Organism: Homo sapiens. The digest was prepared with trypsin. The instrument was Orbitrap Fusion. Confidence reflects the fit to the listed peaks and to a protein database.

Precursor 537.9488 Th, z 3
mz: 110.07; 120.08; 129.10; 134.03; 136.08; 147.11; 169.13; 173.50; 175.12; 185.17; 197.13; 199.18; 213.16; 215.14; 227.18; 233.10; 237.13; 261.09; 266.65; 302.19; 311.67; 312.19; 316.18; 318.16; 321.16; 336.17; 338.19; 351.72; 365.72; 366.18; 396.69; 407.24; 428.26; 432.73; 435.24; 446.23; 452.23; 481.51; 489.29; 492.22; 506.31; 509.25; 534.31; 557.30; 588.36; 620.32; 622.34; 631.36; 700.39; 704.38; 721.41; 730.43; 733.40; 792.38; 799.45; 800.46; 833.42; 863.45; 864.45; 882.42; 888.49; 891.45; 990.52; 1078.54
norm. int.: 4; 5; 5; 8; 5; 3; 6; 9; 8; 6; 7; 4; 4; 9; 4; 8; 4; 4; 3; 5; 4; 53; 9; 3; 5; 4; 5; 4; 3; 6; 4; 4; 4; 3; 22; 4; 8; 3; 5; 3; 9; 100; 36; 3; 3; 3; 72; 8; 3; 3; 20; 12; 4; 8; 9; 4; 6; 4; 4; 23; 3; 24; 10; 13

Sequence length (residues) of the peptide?
Its length is 14 residues.

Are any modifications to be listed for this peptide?
Yep: carboxymethylation on C8.

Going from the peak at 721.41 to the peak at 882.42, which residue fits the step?
A gap of 161.01 fits cysteine (C) with carboxymethylation, residue mass 161.01.

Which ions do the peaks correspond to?
175.12: y1 +R, 338.19: y2 +Y, 452.23: y3 +N, 509.25: y4 +G, 622.34: y5 +L, 311.67: y5 2+, 721.41: y6 +V, 882.42: y7 +C(cm), 1078.54: y9 +PV, 197.13: b2 +VP, 435.24: b4 +TH, 534.31: b5 +V, 631.36: b6 +P, 316.18: b6 2+, 730.43: b7 +V, 365.72: b7 2+, 891.45: b8 +C(cm), 446.23: b8 2+, 990.52: b9 +V, 321.16: y2-NH3, 492.22: y4-NH3, 704.38: y6-NH3, 169.13: a2, 407.24: a4, 506.31: a5, 863.45: a8, 185.17: internal-VL-CO, 213.16: internal-VL, 233.10: internal-VC(cm)-CO, 237.13: internal-HV, 261.09: internal-VC(cm), 318.16: internal-PTH-H2O, 336.17: internal-PTH, 110.07: H immonium, 136.08: Y immonium, 864.45: a8 isotope

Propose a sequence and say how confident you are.
1) VPTHVPVC(cm)VLGNYR, probability 99%

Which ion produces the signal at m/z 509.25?
m/z 509.25 is assigned as y4, that is, the last 4 residues (GNYR), charge 1+.

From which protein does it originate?
Rab-like protein 6 (RABL6, Q3YEC7), residues 165 to 178.

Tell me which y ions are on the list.
y1, y2, y3, y4, y5, y6, y7 and y9.